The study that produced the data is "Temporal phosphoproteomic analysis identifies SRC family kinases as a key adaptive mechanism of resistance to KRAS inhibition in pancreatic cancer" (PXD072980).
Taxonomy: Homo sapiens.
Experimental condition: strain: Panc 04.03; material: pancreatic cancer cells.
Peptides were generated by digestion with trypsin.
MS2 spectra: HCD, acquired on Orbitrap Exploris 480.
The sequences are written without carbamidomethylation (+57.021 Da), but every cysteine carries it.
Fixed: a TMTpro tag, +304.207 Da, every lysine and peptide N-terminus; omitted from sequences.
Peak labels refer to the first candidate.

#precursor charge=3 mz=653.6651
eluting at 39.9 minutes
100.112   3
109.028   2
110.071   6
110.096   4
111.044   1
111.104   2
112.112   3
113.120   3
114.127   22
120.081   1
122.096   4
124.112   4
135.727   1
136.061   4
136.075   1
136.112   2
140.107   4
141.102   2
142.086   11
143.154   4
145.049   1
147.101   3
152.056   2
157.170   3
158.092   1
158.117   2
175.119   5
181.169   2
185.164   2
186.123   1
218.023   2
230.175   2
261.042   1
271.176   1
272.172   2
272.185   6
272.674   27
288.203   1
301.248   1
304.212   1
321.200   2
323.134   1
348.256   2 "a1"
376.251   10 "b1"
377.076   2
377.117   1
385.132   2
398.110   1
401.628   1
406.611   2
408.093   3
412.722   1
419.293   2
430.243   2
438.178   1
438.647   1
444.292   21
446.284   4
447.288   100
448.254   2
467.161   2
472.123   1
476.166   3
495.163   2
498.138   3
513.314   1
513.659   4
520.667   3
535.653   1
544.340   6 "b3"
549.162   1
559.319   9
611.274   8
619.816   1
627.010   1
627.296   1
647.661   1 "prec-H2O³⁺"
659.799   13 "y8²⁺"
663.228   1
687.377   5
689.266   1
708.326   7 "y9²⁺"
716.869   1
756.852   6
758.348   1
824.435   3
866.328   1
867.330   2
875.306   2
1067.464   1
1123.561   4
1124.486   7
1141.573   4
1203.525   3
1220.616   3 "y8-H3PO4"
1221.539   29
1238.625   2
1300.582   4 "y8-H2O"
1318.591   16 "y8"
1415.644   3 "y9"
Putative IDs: {"APAPIPES[Phospho]PPS[Phospho]K": "less likely"}
Neutral mass: 1957.973 Da